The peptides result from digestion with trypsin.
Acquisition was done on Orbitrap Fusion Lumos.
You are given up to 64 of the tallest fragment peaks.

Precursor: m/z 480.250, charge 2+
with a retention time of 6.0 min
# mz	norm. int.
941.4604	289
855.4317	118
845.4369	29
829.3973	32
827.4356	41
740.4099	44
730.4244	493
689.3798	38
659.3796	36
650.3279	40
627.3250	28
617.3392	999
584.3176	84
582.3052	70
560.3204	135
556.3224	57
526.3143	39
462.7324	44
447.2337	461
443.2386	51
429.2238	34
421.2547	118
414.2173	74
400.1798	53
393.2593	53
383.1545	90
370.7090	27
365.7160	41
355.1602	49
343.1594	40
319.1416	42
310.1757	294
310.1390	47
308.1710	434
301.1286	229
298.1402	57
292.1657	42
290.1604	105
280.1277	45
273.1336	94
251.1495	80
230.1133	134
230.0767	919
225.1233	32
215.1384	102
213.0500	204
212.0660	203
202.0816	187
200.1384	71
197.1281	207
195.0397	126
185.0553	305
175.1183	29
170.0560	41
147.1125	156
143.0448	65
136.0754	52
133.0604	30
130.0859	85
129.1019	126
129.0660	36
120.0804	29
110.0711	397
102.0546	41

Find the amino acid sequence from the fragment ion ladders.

The precursor m/z of 480.250 at charge 2+ translates to a neutral mass of 958.485 Da.

The y series goes from the C-terminus, and its starting value is water plus a proton (19.018):
y1 147.1125: +128.0947 = K
y2 310.1757: +163.0632 = Y
y3 447.2337: +137.0580 = H
y4 560.3204: +113.0867 = L/I
y5 617.3392: +57.0188 = G
y6 730.4244: +113.0852 = L/I
Delta mass, final y ion to intact peptide (MH+): 229.07 = possibly D + N (order not shown)

b ions, from the N-terminus, starting at a proton (1.007):
b2 230.0767: +229.0694 = possibly D + N (order not shown)
b3 343.1594: +113.0827 = L/I
b4 400.1798: +57.0204 = G
b6 650.3279: +250.1481 = possibly H + L/I (order not shown)
Last b -> MH+ - H2O (whole peptide): 291.15 = possibly K + Y (order not shown)

Putting the steps together: {229.0694}LGLHYK. This is not a full sequence. I and L are not distinguished.

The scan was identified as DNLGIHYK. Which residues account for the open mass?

229.0694 Da is DN, whose residues add up to 229.070.
Calculated mass 958.487 Da; observed 958.485 Da.

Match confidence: very strong, 99%
Fragment ions: 617.34 is y5 | 230.08 is b2 | 730.42 is y6 | 447.23 is y3 | 308.17 is int. GIH | 110.07 is imm. H | 310.18 is y2 | 301.13 is int. HY | 213.05 is b2-NH3 | 212.07 is b2-H2O | 202.08 is a2 | 147.11 is y1 | 560.32 is y4 | 129.10 is y1-H2O | 421.25 is int. LGIH | 273.13 is int. HY-CO | 383.15 is b4-NH3 | 130.09 is y1-NH3 | 251.15 is int. IH | 400.18 is b4 | 136.08 is imm. Y | 292.17 is y2-H2O | 365.72 is y6++ | 827.44 is y7-NH3 | 343.16 is b3 | 650.33 is b6 | 429.22 is y3-H2O